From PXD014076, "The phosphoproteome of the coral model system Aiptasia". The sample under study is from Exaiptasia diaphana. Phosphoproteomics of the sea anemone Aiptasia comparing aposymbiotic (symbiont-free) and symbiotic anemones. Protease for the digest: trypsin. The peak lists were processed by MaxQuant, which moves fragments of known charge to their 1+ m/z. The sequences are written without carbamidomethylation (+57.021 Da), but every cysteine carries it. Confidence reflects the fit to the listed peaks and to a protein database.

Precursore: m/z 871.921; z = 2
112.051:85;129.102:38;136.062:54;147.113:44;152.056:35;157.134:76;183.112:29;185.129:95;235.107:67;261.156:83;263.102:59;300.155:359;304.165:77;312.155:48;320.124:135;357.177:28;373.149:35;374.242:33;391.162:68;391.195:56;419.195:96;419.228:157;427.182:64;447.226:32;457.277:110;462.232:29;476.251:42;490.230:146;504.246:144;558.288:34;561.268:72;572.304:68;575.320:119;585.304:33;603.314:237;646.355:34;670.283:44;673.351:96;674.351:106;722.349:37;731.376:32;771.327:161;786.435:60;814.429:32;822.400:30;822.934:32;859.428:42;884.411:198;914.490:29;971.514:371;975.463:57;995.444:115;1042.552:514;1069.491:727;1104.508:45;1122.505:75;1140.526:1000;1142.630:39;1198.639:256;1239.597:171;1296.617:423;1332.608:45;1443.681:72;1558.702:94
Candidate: LADFGVAGQLTDT(+79.97)LNK
Assignment confidence: very high, 99%
Next best: -
Modified residues: phosphorylation on T13
Elemental formula: C73H120N19O28P
Calculated monoisotopic mass: 1741.8288 Da
Matched intensity: 87%
Bonds covered: 13 of 15
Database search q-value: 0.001
Organism: Exaiptasia diaphana
Neutral mass: 1741.827 Da
Order not fixed by the main ion series: L1-A2, D12-T13
Fragment assignments: y1 at 147.113, y2 at 261.156, y3 at 374.242, y5 at 670.283, y6 at 771.327, y7 at 884.411, y9 at 1069.491, y10 at 1140.526, y11 at 1239.597, y12 at 1296.617, y13 at 1443.681, y13²⁺ at 722.349, y14 at 1558.702, b2 at 185.129, b3 at 300.155, b4 at 447.226, b5 at 504.246, b6 at 603.314, b7 at 674.351, b8 at 731.376, b9 at 859.428, y1-H2O at 129.102, y4-H3PO4 at 457.277, y5-H3PO4 at 572.304, y6-H3PO4 at 673.351, y7-H3PO4 at 786.435, y8-H3PO4 at 914.490, y8-NH3 at 995.444, y9-H3PO4 at 971.514, y10-H3PO4 at 1042.552, y12-H3PO4 at 1198.639, b6-H2O at 585.304, a2 at 157.134, a4 at 419.228, a5 at 476.251, a6 at 575.320, a7 at 646.355, p-H3PO4²⁺ at 822.934, int DF-CO at 235.107, int DF at 263.102, int FGV at 304.165, int DFG at 320.124, int ADFG at 391.162, int DFGV at 419.195